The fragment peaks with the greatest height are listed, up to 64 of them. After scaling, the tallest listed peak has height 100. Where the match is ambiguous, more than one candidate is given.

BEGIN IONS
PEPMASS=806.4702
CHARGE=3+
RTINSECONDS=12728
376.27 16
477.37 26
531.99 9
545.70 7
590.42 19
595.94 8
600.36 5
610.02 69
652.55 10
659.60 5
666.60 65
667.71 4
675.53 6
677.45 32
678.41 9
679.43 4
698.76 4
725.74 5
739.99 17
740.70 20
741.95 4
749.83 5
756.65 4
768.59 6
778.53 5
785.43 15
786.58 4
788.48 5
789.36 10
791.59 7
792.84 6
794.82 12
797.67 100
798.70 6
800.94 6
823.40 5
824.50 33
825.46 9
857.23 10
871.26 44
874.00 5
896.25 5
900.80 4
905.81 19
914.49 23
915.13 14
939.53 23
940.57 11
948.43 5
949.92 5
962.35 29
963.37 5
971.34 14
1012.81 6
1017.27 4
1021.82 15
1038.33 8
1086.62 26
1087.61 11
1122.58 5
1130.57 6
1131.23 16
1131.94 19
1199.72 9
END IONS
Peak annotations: y1 +K(+229.16) at 376.27 | y2 +T at 477.37 | y3 +L at 590.42 | y4 +S at 677.45 | y5 +F at 824.50 | y6 +D at 939.53 | y7 +F at 1086.62 | y8 +I at 1199.72 | y8++ at 600.36 | y11++ +NFQ at 794.82 | y13++ +K(+229.16)E at 1038.33 | b6++ at 610.02 | b7++ +I at 666.60 | b8++ +F at 739.99 | b9++ +D at 797.67 | b10++ +F at 871.26 | b11++ +S at 914.49 | b12++ +L at 971.34 | b13++ +T at 1021.82 | b9-H2O++ at 788.48 | y4 13C at 678.41 | y5 13C at 825.46 | y6 13C at 940.57 | y7 13C at 1087.61
Best candidate: (+229.16)-IK(+229.16)ENFQIFDFSLTK(+229.16), 99%
Chemical formula: C106[13C]12H184N21[15N]3O29
Calculated monoisotopic mass: 2416.3975 Da
Error: -3.6 ppm
Bond coverage: 10 of 13
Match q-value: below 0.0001
From protein: Aldo-keto reductase family 1 member D1 (Akr1d1, P31210)
Protein positions: 280-293
Species: Rattus norvegicus
Observed mass: 2416.389 Da

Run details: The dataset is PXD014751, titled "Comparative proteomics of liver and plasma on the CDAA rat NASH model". Sample organism: Rattus norvegicus. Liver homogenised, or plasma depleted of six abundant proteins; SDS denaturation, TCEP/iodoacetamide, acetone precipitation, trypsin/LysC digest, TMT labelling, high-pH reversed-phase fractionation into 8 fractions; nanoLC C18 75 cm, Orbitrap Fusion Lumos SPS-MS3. The sample was digested using trypsin. Instrument used: Orbitrap Fusion Lumos. Fragmentation used: CID. Fragment m/z values are accurate only to about 0.5.